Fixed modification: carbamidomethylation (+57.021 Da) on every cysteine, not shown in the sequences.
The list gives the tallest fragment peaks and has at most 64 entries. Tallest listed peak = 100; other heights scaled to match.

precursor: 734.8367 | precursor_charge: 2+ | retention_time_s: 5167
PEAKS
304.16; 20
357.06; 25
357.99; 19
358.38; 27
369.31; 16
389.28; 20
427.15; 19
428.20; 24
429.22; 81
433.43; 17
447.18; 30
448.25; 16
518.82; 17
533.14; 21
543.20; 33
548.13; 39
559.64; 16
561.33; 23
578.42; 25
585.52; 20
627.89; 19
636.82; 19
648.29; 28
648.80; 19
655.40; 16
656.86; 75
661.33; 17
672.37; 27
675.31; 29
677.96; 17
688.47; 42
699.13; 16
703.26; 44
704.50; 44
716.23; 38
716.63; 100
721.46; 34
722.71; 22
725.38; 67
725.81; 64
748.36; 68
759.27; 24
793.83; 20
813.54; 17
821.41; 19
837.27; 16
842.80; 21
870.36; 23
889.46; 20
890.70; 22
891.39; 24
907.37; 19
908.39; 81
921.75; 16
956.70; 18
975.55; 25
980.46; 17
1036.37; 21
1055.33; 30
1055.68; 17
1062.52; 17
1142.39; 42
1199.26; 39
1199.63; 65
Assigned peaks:
ion	m/z
y2 +ER	304.16
y4 +DE	548.13
y5 +L	661.33
y6 +S	748.36
y7 +C	908.39
y8 +F	1055.33
y9 +S	1142.39
y10 +G	1199.63
y11(2+) +L	656.86
b6	561.33
b7 +C	721.46
b10 +SLD	1036.37
b6-H2O	543.20
b7-H2O	703.26
parent-H2O(2+)	725.38
Shortlist: {"GVLGSFCSLDEER": "very high"}
Formula: C61H97N17O23S
Calculated monoisotopic mass: 1467.6664 Da
Precursor mass error: -5.1 ppm
Bond coverage: 10 of 12
Source protein: Non-specific serine/threonine protein kinase (AB1Y20_014301, A0AB34IFE2)
Position in protein: 1734-1746
Precursor neutral mass: 1467.659 Da
Stretches of unproven order: G1-V2, E12-R13

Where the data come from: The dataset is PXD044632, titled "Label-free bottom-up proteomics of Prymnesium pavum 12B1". The sample originates from Prymnesium parvum. Experimental condition: strain: 12B1; material: lyophilized cell pellet; extract: tryptic peptides (urea/SDS lysate). Protein digestion was performed with trypsin. Mass spectrometer Orbitrap Fusion, fragmentation CID. Fragments were measured at unit resolution, so match them within 0.5 m/z.